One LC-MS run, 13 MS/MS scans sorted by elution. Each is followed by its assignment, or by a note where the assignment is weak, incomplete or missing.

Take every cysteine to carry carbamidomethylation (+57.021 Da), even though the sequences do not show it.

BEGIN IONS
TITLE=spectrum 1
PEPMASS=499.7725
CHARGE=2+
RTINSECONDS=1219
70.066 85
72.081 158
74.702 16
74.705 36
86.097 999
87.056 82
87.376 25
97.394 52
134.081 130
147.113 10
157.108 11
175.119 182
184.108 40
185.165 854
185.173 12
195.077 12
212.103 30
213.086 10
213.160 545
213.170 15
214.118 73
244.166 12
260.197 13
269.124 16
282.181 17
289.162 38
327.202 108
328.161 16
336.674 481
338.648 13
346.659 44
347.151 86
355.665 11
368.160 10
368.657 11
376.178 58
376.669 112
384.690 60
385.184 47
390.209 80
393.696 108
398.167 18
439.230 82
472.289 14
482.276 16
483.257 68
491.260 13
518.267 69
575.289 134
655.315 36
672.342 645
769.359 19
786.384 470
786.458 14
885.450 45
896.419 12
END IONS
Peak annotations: 86.097 is Imm-L/I | 185.165 is a2 | 672.342 is y6 | 213.160 is b2 | 336.674 is y6^2+ | 786.384 is y7 | 175.119 is y1 | 72.081 is Imm-V | 575.289 is y5 | 393.696 is y7^2+ | 327.202 is b3 | 70.066 is Imm-P | 87.056 is Imm-N | 390.209 is y3 | 214.118 is VN internal | 518.267 is y4 | 384.690 is y7-H2O^2+ | 385.184 is y7-NH3^2+ | 885.450 is y8 | 184.108 is NP-CO internal | 289.162 is y2 | 655.315 is y6-NH3 | 212.103 is NP internal | 769.359 is y7-NH3 | 269.124 is NPG internal | 328.161 is y6-NH3^2+ | 491.260 is parent-NH3^2+ | 157.108 is y1-H2O
Top candidate: IVNPGQTNR [99%]
Intensity explained: 85%
Bonds covered: 8 of 8

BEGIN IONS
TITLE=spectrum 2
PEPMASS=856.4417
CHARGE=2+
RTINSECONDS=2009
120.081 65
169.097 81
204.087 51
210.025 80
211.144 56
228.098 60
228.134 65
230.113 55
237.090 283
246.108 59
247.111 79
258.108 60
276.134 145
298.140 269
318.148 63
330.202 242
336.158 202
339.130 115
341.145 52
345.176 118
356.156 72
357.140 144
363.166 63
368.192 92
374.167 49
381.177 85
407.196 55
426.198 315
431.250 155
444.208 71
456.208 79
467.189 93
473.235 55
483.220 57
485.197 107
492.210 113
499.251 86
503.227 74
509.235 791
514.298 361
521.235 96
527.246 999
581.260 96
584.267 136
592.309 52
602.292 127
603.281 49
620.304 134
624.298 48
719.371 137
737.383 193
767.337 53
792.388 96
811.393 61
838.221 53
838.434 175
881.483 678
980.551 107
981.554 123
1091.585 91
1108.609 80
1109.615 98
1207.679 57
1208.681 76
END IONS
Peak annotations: 881.483 is y9 | 514.298 is y5 | 357.140 is b4-H2O | 584.267 is b6-H2O | 981.554 is y10 isotope | 980.551 is y10 | 485.197 is b5-H2O | 1109.615 is y11 isotope | 368.192 is PAAQ internal | 1091.585 is y11-NH3 | 1108.609 is y11 | 1208.681 is y12 isotope | 811.393 is b8-H2O | 246.108 is a3 | 1207.679 is y12 | 374.167 is SGTQ internal
Top candidate: ESGTQVQVPAAQPAQAK selected as M+2 [90%]
Intensity explained: 26%
Bonds covered: 5 of 16

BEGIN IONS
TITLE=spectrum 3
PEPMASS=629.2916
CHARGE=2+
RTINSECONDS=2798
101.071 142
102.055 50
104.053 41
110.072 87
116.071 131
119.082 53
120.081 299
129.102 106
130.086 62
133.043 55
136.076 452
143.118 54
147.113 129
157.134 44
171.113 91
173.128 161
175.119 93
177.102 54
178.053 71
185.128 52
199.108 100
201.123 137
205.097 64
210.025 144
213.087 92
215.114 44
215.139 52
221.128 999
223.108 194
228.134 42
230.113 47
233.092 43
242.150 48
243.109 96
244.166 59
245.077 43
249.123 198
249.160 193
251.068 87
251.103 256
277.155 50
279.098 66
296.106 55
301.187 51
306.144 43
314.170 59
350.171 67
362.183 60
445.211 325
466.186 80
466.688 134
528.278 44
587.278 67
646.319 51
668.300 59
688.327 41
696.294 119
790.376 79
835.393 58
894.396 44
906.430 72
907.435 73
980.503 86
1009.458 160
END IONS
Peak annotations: 221.128 is a2 | 120.081 is Imm-F | 249.123 is b2 | 1009.458 is y10 | 116.071 is y1 | 199.108 is y2-H2O | 110.072 is Imm-H | 314.170 is y3 | 102.055 is Imm-E | 306.144 is b3
Top candidate: TFGSDLEGHPTP [35%]

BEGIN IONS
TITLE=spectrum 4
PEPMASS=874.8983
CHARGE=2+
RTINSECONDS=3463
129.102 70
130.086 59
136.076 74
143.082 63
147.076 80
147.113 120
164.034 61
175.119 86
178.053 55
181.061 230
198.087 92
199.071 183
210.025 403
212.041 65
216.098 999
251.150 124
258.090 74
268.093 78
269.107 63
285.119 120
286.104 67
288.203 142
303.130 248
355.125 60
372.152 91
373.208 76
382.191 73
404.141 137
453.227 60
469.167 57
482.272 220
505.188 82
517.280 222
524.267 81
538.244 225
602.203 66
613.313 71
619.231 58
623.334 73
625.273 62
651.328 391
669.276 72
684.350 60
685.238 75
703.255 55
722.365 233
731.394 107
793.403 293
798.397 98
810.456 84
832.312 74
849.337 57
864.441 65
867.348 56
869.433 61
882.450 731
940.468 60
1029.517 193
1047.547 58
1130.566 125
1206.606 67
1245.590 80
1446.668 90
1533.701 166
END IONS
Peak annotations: 216.098 is b2 | 882.450 is y9 | 651.328 is PTAMHI internal | 303.130 is b3 | 538.244 is PTAMH internal | 482.272 is y5 | 1029.517 is y10 | 199.071 is b2-NH3 | 1533.701 is y15 | 404.141 is SSND internal | 1130.566 is y11 | 251.150 is HI internal | 285.119 is b3-H2O | 198.087 is b2-H2O | 372.152 is b4-H2O | 1446.668 is y14 | 1245.590 is y12 | 382.191 is MHI internal | 613.313 is y6 | 286.104 is b3-NH3 | 602.203 is b6-NH3 | 864.441 is y9-H2O | 143.082 is y2-H2O | 269.107 is MH internal | 453.227 is AMHI internal | 684.350 is y7 | 619.231 is b6 | 849.337 is b8-H2O | 867.348 is b8 | 703.255 is b7-NH3
Top candidate: SQSSNDTFPTAMHIAAA [99%]
Intensity explained: 58%
Bonds covered: 9 of 16

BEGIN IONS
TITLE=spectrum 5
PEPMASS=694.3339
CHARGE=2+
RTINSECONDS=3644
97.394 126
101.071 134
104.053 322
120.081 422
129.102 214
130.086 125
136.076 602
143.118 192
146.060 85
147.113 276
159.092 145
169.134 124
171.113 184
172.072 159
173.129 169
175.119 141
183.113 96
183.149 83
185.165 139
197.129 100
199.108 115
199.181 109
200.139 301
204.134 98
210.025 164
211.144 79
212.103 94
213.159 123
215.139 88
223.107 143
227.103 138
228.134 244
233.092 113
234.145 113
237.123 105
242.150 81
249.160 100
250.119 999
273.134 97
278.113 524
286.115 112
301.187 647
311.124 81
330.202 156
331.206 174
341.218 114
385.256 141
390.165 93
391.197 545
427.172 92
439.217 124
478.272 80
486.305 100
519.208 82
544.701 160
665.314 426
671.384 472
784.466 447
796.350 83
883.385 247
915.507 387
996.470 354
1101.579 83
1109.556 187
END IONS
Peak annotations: 250.119 is a2 | 136.076 is Imm-Y | 391.197 is b3 | 278.113 is b2 | 665.314 is y5 | 996.470 is y8 | 104.053 is Imm-M | 147.113 is y1 | 883.385 is y7 | 129.102 is y1-H2O | 1109.556 is y9 | 130.086 is y1-NH3 | 439.217 is y3 | 390.165 is y6-NH3^2+ | 796.350 is y6 | 519.208 is PEYE internal
Top candidate: NYILSMPEYEK selected as M+1 [99%]
Intensity explained: 40%
Bonds covered: 7 of 10

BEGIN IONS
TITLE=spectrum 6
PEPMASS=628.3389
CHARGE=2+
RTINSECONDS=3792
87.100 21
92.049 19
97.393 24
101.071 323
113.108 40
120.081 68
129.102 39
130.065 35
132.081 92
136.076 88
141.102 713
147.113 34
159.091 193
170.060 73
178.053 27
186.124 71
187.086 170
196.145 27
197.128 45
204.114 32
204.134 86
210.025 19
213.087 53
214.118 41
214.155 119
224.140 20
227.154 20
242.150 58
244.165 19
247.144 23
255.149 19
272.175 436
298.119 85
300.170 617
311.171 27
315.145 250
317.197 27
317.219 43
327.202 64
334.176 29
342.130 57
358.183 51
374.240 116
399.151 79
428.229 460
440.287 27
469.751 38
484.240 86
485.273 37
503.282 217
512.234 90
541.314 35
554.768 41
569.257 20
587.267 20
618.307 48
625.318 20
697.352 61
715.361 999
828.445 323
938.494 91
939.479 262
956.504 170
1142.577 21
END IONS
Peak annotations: nothing assigned
Top candidate: unknown

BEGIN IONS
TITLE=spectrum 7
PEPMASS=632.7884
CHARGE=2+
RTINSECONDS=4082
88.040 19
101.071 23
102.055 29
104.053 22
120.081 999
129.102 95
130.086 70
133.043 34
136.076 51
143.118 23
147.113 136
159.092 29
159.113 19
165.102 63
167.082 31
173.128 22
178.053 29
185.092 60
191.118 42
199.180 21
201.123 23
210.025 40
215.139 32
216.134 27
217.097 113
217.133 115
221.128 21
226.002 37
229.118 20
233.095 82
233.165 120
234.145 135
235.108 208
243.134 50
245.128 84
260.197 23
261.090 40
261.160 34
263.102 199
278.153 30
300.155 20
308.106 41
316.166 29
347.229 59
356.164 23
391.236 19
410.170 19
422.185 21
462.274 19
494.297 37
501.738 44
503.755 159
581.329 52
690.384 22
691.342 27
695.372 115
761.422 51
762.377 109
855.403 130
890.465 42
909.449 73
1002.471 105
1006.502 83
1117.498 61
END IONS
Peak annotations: 120.081 is Imm-F | 235.108 is a2 | 263.102 is b2 | 147.113 is y1 | 234.145 is y2 | 855.403 is y7 | 233.165 is FL-CO internal | 695.372 is y6 | 1002.471 is y8 | 129.102 is y1-H2O | 130.086 is y1-NH3 | 1117.498 is y9 | 347.229 is y3 | 581.329 is y5 | 501.738 is y8^2+ | 308.106 is FC internal | 494.297 is y4 | 261.160 is FL internal | 133.043 is Imm-C(cam) | 216.134 is y2-H2O | 201.123 is LS internal | 173.128 is LS-CO internal | 410.170 is b3 | 88.040 is Imm-D
Top candidate: FDFCNSFLSK [99%]
Intensity explained: 60%
Bonds covered: 9 of 9

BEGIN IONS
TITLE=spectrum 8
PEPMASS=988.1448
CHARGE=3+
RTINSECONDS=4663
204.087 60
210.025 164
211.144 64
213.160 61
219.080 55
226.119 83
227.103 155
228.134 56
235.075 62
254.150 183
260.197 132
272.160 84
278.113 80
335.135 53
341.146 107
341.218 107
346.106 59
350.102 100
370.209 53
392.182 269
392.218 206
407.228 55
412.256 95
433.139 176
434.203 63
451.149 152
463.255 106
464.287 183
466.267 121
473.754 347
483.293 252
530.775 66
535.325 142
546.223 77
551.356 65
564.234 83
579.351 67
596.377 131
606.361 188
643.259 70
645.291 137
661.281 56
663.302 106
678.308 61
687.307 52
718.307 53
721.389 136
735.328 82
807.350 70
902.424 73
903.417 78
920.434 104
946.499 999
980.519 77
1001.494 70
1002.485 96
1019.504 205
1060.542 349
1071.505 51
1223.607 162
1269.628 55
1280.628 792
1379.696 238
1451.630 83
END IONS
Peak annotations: 946.499 is y9 | 1280.628 is y12 | 1060.542 is y10 | 473.754 is y9^2+ | 1379.696 is y13 | 1019.504 is b9 | 606.361 is y6 | 254.150 is b3-H2O | 464.287 is y4 | 1223.607 is y11 | 451.149 is SM[Oxidation]DT internal | 535.325 is y5 | 721.389 is y7 | 260.197 is y2 | 341.146 is PQD internal | 920.434 is b8 | 350.102 is SM[Oxidation]D internal | 1002.485 is b9-NH3 | 272.160 is b3 | 226.119 is PQ internal | 1451.630 is b13-H2O | 278.113 is YN internal | 903.417 is b8-NH3 | 902.424 is b8-H2O | 1001.494 is b9-H2O | 807.350 is b7 | 530.775 is y10^2+ | 434.203 is VGYN internal | 235.075 is SM[Oxidation] internal | 213.160 is LV internal | 678.308 is b6 | 661.281 is b6-NH3 | 335.135 is GYN internal
Top candidate: ASLYNEELVSM[Oxidation]DTLVGYNPQDAAGFIK selected as M+1 [99%]
Intensity explained: 64%
Bonds covered: 15 of 26

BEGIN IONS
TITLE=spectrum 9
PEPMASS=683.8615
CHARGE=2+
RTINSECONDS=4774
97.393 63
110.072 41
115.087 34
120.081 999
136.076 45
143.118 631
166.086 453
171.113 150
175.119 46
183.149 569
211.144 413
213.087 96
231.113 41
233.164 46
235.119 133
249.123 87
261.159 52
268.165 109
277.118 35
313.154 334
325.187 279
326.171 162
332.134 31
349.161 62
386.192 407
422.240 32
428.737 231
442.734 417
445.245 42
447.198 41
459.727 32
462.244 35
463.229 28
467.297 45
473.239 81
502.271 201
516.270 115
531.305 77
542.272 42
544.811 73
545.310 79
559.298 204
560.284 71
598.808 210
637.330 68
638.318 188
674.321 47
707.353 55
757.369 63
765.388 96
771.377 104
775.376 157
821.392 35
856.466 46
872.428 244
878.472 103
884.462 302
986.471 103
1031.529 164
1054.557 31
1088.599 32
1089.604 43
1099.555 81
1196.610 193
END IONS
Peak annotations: 120.081 is Imm-F | 143.118 is a2 | 183.149 is LP-CO internal | 166.086 is y1 | 211.144 is LP internal | 313.154 is y2 | 325.187 is PLN internal | 872.428 is y7 | 598.808 is y10^2+ | 559.298 is PLNPH internal | 1196.610 is y10 | 638.318 is y5 | 326.171 is PDI internal | 775.376 is y6 | 171.113 is b2 | 235.119 is PH internal | 268.165 is b3 | 986.471 is y8 | 213.087 is PD internal | 1099.555 is y9 | 473.239 is PDIF internal | 560.284 is PHPDI internal | 757.369 is y6-H2O | 349.161 is NPH internal | 707.353 is PHPDIF internal | 261.159 is IF internal | 233.164 is IF-CO internal | 447.198 is PHPD internal | 110.072 is Imm-H | 462.244 is b9-H2O^2+ | 422.240 is PLNP internal | 463.229 is HPDI internal
Top candidate: GLPLNPHPDIFF [99%]
Intensity explained: 66%
Bonds covered: 8 of 11

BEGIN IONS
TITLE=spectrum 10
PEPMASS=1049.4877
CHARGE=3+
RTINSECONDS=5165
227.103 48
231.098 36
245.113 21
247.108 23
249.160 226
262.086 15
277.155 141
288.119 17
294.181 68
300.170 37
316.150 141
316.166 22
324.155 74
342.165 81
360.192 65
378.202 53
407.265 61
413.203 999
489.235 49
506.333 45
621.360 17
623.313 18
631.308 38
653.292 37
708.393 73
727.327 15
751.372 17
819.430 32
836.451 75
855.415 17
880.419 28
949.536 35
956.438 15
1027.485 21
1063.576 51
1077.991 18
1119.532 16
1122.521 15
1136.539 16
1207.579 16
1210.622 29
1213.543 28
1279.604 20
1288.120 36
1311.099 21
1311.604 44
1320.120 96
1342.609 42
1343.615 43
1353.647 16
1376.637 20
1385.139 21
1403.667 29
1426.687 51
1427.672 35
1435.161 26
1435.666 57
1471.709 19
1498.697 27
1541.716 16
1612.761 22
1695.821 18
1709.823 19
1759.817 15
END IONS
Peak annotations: 249.160 is a2 | 277.155 is b2 | 836.451 is y7 | 708.393 is y6 | 294.181 is y2 | 360.192 is b3-H2O | 407.265 is y3 | 1435.666 is y25^2+ | 378.202 is b3 | 1426.687 is y12 | 1063.576 is y9 | 489.235 is b4-H2O | 506.333 is y4 | 1311.604 is y23-H2O^2+ | 949.536 is y8 | 819.430 is y7-NH3 | 1210.622 is y10 | 880.419 is y15^2+ | 1612.761 is y14 | 1385.139 is y24^2+ | 1077.991 is y18^2+ | 623.313 is PSSTLH internal | 1695.821 is y15-CH4SO | 621.360 is y5 | 1541.716 is y13 | 1759.817 is y15
Top candidate: LYTEPSSTLHQ[Deamidated]EFADSEM[Oxidation]NLQSDVLFK [85%]; alternatively LYTEPSSTLHQEFADSEM[Oxidation]NLQSDVLFK selected as M+1 [10%]
A deamidated peptide is hard to tell from a heavier isotope of the unmodified one.
Intensity explained: 37%
Bonds covered: 16 of 26

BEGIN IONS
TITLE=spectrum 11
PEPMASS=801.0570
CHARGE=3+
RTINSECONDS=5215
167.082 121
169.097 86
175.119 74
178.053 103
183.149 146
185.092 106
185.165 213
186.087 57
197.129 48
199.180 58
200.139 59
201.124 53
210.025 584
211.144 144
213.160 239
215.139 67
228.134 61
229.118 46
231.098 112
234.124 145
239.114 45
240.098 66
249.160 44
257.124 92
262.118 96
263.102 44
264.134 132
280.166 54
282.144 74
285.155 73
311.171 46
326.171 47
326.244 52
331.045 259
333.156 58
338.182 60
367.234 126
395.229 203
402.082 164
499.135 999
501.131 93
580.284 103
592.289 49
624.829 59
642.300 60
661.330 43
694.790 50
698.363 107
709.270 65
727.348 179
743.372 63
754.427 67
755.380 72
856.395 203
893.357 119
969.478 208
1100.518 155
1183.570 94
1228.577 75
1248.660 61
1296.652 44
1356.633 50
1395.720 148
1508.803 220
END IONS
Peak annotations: 969.478 is y7 | 856.395 is y6 | 727.348 is y5 | 1100.518 is y8 | 234.124 is a2 | 580.284 is y4 | 262.118 is b2 | 1228.577 is y9 | 175.119 is y1 | 743.372 is b7-NH3 | 338.182 is y2 | 333.156 is b3 | 1356.633 is y10 | 661.330 is b6
Top candidate: NFANTLVGVQ[Deamidated]QQMLEFNQYR [65%]; alternatively NFAN[Deamidated]TLVGVQQQMLEFNQYR [15%]; alternatively NFANTLVGVQQ[Deamidated]QMLEFNQYR [5%]; alternatively NFANTLVGVQQQMLEFNQYR selected as M+1 [5%]
A deamidated peptide is hard to tell from a heavier isotope of the unmodified one.

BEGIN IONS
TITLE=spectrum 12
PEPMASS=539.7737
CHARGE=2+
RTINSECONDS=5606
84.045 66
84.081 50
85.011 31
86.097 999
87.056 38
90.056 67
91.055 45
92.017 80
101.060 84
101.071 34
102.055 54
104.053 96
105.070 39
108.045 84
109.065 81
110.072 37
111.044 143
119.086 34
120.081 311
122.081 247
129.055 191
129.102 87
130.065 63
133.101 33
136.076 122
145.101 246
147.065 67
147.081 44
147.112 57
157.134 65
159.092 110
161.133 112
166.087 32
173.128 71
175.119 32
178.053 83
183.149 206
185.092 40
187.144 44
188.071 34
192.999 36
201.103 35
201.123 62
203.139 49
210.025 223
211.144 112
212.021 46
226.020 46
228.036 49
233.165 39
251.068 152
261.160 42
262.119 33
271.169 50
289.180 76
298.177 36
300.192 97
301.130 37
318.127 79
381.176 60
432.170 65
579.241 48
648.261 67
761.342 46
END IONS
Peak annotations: 86.097 is Imm-L/I | 120.081 is Imm-F | 159.092 is Imm-W | 300.192 is y3 | 104.053 is Imm-M | 318.127 is b2 | 90.056 is y1 | 432.170 is b3 | 203.139 is y2 | 579.241 is b4 | 761.342 is b6-H2O | 87.056 is Imm-N | 298.177 is LSP internal
Top candidate: MWNFLSPIA [75%]

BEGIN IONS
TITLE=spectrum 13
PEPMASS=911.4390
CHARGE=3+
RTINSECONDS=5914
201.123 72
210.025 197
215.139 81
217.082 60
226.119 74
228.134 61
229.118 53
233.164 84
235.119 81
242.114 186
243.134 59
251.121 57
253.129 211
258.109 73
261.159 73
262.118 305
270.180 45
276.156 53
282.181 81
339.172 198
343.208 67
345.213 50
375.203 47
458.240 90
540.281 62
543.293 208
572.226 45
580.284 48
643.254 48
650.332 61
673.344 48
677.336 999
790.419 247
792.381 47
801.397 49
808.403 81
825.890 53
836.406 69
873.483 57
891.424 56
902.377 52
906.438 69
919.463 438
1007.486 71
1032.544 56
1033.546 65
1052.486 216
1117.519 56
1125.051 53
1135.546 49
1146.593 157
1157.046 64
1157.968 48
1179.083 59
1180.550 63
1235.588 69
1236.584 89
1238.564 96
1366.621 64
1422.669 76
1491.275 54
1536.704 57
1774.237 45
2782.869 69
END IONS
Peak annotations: 677.336 is y5 | 919.463 is y7 | 262.118 is b2 | 790.419 is y6 | 339.172 is y5^2+ | 1146.593 is y9 | 458.240 is b4-H2O | 215.139 is IT internal | 226.119 is PQ internal | 201.123 is LS internal | 1235.588 is y22^2+ | 1033.546 is y8 isotope | 228.134 is NI internal | 217.082 is ES internal | 243.134 is IE internal | 1117.519 is b11-H2O | 1032.544 is y8 | 580.284 is y4 | 375.203 is b3
Top candidate: FNITLSADESGASEYNIELPQYNR selected as M+1 [90%]
Intensity explained: 48%
Bonds covered: 8 of 23

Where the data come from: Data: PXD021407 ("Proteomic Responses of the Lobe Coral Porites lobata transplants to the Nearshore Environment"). Derived from Porites lobata. Conditions of this sample: material: coral fragment; extract: host S9 post-mitochondrial protein fraction, tryptic digest. The proteins were cleaved with trypsin. Fragmentation: HCD; instrument: Q Exactive.